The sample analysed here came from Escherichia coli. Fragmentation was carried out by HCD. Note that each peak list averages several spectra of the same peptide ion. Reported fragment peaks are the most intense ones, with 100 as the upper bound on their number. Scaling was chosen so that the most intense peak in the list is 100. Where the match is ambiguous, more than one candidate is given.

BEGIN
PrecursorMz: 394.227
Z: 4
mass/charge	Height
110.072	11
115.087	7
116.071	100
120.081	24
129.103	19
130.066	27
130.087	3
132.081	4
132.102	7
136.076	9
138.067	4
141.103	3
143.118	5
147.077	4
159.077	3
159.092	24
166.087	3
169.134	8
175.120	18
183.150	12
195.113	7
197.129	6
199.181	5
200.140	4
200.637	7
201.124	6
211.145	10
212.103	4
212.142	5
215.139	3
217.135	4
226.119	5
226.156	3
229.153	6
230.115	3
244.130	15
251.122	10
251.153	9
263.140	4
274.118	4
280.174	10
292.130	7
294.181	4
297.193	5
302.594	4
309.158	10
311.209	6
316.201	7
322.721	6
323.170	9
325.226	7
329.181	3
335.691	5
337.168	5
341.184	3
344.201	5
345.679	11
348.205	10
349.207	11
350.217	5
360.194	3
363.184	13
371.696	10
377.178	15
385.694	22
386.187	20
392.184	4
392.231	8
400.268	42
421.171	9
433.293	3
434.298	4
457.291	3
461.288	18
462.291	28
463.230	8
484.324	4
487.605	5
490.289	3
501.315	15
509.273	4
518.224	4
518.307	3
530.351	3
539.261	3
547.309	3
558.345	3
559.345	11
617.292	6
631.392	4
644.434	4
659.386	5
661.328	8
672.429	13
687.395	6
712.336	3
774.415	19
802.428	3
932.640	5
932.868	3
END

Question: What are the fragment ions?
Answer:
F immonium	120.08
W immonium	159.09
y1	175.12
a2	199.18
y3²⁺	200.64
y5-NH3²⁺	335.69
y5²⁺	344.20
y3	400.27
y11³⁺	487.61
y4	501.32
a5	631.39
b5	659.39
y5	687.40
y6	802.43

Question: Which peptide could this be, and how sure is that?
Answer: LLREFLDWTPKR
P(correct): 99%

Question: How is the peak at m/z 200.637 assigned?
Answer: The ion y3²⁺ gives the peak at m/z 200.637; it corresponds to the last 3 residues (PKR), charge 2+.